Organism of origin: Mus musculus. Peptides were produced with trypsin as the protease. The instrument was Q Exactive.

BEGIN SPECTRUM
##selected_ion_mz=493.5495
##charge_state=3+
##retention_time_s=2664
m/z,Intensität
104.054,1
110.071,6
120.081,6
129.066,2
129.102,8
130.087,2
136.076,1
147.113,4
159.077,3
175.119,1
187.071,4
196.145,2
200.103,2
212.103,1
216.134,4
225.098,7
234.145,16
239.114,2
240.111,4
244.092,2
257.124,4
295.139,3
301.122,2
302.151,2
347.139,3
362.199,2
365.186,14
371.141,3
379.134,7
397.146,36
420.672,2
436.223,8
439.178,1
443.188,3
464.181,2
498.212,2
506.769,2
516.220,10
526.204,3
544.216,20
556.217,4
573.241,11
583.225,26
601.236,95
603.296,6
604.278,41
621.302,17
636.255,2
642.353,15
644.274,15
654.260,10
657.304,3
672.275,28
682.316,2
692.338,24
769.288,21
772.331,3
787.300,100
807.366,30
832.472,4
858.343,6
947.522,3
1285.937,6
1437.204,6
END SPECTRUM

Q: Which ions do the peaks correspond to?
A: 147.11 [y1], 234.15 [y2], 365.19 [y3], 436.22 [y4], 621.30 [y6], 692.34 [y7], 807.37 [y8], 225.10 [b2], 397.15 [b4], 544.22 [b5], 601.24 [b6], 301.12 [b6^2], 672.28 [b7], 787.30 [b8], 858.34 [b9], 129.10 [y1-H2O], 130.09 [y1-NH3], 216.13 [y2-H2O], 603.30 [y6-H2O], 604.28 [y6-NH3], 302.15 [y6-H2O^2], 379.13 [b4-H2O], 526.20 [b5-H2O], 583.23 [b6-H2O], 654.26 [b7-H2O], 769.29 [b8-H2O], 420.67 [b9-H2O^2], 516.22 [a5], 573.24 [a6], 644.27 [a7], 129.07 [GA internal], 159.08 [AD-CO internal], 187.07 [AD internal], 200.10 [AQ internal], 244.09 [GAD internal], 257.12 [AQG internal], 347.14 [GAMS internal], 104.05 [immonium M], 110.07 [immonium H], 120.08 [immonium F]

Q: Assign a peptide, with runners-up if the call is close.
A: HSGDFGADAQGAMSK (confidence 99%)